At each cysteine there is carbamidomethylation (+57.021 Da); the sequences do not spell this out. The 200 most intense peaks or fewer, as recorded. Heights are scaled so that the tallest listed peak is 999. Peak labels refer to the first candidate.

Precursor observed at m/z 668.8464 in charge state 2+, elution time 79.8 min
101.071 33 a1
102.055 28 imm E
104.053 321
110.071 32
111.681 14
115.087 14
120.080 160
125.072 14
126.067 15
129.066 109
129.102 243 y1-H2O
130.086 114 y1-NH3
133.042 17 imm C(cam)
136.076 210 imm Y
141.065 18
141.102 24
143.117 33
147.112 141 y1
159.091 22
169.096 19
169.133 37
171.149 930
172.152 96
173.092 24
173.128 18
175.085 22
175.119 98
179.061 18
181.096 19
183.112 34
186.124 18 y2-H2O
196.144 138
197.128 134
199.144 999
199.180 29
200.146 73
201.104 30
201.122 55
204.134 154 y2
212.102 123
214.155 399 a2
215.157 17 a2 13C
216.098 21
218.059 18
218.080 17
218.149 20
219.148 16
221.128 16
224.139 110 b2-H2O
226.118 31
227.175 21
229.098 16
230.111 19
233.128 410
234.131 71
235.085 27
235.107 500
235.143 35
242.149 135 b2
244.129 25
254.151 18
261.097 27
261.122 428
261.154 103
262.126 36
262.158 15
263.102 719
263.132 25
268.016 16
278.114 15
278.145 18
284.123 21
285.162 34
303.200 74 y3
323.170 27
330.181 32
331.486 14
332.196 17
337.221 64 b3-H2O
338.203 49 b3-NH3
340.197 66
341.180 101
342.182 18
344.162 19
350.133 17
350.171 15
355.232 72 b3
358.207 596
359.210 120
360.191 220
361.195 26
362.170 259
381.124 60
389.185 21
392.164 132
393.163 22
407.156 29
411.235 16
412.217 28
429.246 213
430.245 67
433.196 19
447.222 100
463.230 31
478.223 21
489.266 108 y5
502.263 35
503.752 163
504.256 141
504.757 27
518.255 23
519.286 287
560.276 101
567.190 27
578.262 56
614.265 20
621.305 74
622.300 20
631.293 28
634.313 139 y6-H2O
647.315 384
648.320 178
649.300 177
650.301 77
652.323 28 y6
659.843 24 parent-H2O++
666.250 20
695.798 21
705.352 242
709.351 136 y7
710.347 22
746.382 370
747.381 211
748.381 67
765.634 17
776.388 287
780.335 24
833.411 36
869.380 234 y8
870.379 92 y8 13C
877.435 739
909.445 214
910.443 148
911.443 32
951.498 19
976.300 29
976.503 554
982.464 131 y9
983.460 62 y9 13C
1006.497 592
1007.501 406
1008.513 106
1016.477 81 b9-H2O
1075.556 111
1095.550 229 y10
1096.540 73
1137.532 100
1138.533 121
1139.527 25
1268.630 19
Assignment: QILICGYGEVGK
Match confidence: probable, 90%
Competing matches: none
Modified residues: only the fixed ones
Calculated monoisotopic mass: 1335.6857 Da
Precursor error: -5.6 ppm
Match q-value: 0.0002
From protein: Adenosylhomocysteinase (MEDL_33591, A0A8S3SIQ8)
Location: 236-247
Organism: Mytilus edulis
Probably co-isolated: VVMPYVSMAPNK, charge 2, m/z 668.34; its peaks: b2 199.14, y2 261.15, y3 358.21, y4 429.25, y6 647.32, y7 746.38, y8 909.45, y9 1006.50

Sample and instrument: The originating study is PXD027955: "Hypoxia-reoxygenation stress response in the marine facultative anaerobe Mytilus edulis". The sample was obtained from Mytilus edulis. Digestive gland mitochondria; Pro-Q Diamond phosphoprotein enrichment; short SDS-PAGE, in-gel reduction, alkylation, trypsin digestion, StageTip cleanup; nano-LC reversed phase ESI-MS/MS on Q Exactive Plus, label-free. Sample details: material: digestive gland mitochondria; extract: phosphoprotein enrichment; treatment: hypoxia-reoxygenation (10 min anoxia, 15 min reoxygenation). The protease here was trypsin.